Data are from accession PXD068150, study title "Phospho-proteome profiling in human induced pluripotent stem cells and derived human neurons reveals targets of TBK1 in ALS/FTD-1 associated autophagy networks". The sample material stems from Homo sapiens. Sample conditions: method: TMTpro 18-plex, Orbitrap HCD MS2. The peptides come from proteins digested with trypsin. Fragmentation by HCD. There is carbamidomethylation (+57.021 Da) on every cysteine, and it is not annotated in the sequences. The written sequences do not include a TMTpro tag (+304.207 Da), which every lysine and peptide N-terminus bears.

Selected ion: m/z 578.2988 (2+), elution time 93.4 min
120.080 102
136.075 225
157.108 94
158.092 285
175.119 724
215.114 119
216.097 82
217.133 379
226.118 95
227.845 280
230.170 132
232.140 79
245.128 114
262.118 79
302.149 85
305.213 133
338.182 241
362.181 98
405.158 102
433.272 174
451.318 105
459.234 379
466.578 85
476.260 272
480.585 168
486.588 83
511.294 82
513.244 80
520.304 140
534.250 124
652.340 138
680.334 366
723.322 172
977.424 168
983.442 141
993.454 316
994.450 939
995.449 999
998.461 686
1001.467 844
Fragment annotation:
- y1, 175.119
- y4-NH3, 459.234
- b3, 680.334
- y1-NH3, 158.092
- y4, 476.260
- b1, 433.272
- y6, 723.322
- b2, 520.304
- a3, 652.340
- tag ion, 305.213
- y2-NH3, 215.114
- int. CPF, 405.158
- Imm-F, 120.080
- y3-NH3, 362.181
- y1-H2O, 157.108
- int. PFG, 302.149
- y2, 232.140
Ranking: {"QSCPFGR": "99%"}
Modified residues: only the fixed ones
Formula: C43[13C]7H79N13[15N]2O14S
Mass error: +0.3 ppm
Share of listed intensity explained: 35%
Backbone bonds with an ion: 5 of 6
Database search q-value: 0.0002
From protein: Dual specificity protein kinase TTK (TTK, P33981)
Residues: 267-273
Species: Homo sapiens